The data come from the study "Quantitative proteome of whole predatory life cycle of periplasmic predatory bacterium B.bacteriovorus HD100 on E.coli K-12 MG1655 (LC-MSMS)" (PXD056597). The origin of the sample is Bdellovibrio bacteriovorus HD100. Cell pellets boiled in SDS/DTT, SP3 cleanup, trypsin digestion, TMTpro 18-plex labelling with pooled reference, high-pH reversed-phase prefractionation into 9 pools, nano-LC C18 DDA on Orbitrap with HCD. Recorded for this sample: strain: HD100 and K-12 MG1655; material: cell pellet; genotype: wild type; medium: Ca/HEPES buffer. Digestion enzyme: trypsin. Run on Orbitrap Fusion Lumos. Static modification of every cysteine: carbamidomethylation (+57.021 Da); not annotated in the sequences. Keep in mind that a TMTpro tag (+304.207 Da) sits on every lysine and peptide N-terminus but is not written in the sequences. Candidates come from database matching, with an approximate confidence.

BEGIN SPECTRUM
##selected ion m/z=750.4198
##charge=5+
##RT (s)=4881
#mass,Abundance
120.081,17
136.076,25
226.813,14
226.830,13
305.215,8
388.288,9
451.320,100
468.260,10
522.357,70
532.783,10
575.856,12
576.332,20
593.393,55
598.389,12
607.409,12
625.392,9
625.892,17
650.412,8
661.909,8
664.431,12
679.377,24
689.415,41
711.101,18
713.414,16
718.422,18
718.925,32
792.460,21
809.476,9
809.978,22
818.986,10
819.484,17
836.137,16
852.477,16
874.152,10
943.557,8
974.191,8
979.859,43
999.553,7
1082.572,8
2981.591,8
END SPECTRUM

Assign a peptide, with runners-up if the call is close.
AEALYTEIAKKEDMNTTDFAAAK (confidence 99%)

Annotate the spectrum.
y1 451.32
y2 522.36
y3 593.39
y4 664.43
b3 576.33
b4 689.42
b5 852.48
b7 1082.57
b11^3 711.10
b13^3 792.46
b14^3 836.14
b15^3 874.15
b18^3 979.86
imm(F) 120.08
imm(Y) 136.08
whole tag 305.22

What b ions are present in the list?
b3, b4, b5, b7, b11, b13, b14, b15 and b18.